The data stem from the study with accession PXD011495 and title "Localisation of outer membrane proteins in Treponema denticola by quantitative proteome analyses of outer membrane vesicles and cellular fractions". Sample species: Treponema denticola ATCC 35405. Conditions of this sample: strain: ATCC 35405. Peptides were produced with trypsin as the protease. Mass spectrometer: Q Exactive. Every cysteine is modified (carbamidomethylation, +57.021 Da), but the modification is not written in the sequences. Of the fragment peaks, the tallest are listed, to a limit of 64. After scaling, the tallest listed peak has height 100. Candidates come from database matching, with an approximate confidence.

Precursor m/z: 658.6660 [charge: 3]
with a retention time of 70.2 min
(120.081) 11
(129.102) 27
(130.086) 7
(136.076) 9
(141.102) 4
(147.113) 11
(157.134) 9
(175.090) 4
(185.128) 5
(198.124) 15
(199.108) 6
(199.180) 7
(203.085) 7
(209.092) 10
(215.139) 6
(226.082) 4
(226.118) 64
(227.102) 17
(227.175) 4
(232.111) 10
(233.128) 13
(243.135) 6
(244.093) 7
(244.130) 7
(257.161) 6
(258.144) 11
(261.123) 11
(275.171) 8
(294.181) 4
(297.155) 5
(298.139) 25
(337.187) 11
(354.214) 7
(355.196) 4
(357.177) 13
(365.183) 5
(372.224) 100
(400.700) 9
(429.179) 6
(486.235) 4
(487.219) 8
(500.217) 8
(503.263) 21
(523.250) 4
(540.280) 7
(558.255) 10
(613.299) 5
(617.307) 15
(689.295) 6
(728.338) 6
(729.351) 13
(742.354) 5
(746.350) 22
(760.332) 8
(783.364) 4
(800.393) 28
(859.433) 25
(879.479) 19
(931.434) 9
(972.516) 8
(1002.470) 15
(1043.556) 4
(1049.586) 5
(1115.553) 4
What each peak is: 147.113 [y(1)] | 275.171 [y(2)] | 372.224 [y(3)] | 617.307 [y(5)] | 746.350 [y(6)] | 859.433 [y(7)] | 972.516 [y(8)] | 1043.556 [y(9)] | 503.263 [b(4)] | 729.351 [b(6)] | 365.183 [b(6)^2] | 800.393 [b(7)] | 400.700 [b(7)^2] | 931.434 [b(8)] | 1002.470 [b(9)] | 1115.553 [b(10)] | 129.102 [y(1)-H2O] | 130.086 [y(1)-NH3] | 257.161 [y(2)-H2O] | 258.144 [y(2)-NH3] | 354.214 [y(3)-H2O] | 355.196 [y(3)-NH3] | 728.338 [y(6)-H2O] | 226.118 [b(2)-NH3] | 486.235 [b(4)-NH3] | 783.364 [b(7)-NH3] | 157.134 [internal AI-CO] | 175.090 [internal AM-CO] | 185.128 [internal AI] | 199.108 [internal PE-CO] | 199.180 [internal IL-CO] | 203.085 [internal AM] | 209.092 [internal PE-H2O] | 215.139 [internal LE-CO] | 226.082 [internal EN-H2O] | 227.102 [internal PE] | 227.175 [internal IL] | 233.128 [internal PY-CO] | 243.135 [internal LE] | 244.093 [internal EN] | 261.123 [internal PY] | 298.139 [internal PEA] | 357.177 [internal LEN] | 429.179 [internal PEAM] | 487.219 [internal PYPE] | 500.217 [internal PEAMA] | 558.255 [internal PYPEA] | 613.299 [internal PEAMAI] | 689.295 [internal PYPEAM] | 136.076 [imm. Y]
Best hit: NKPYPEAMAILENMPQK
Confidence: secure, 99%
Chemical formula: C87H140N22O26S2
Mass error: +0.6 ppm
Explained intensity: 85%
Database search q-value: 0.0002
Species: Treponema denticola
Observed mass: 1972.976 Da